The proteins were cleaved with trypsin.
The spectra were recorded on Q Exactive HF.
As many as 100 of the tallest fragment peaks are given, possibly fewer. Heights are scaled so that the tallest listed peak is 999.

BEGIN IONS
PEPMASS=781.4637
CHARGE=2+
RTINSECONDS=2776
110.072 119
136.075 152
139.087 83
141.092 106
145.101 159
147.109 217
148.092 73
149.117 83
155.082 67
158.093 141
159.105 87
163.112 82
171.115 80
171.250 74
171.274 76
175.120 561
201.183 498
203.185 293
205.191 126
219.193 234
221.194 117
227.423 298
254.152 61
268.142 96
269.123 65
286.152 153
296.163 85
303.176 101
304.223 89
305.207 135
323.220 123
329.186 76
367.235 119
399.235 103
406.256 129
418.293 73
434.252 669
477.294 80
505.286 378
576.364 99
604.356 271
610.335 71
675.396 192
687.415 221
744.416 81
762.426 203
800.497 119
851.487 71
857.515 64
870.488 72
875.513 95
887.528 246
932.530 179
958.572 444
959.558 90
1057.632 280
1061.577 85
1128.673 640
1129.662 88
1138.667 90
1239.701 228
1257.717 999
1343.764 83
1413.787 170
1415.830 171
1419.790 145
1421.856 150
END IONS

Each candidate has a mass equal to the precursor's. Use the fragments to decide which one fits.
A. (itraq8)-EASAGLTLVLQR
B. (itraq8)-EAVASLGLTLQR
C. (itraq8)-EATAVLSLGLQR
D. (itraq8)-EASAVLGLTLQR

B fits best. Tally of matched b and y ions: 6 for A, 15 for B, 6 for C and 11 for D.

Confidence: 0.99
Fragment ions: b1 434.252; y11 1128.673; y1 175.120; y9 958.572; b2 505.286; y10 1057.632; b3 604.356; y8 887.528; y6 687.415; b5 762.426; b4 675.396; b7 932.530; y2-NH3 286.152; y1-NH3 158.093; a1 406.256; y7 800.497; y3-NH3 399.235; y2 303.176; a3 576.364; b6 875.513; b5-H2O 744.416; a2 477.294; y8-NH3 870.488; b6-H2O 857.515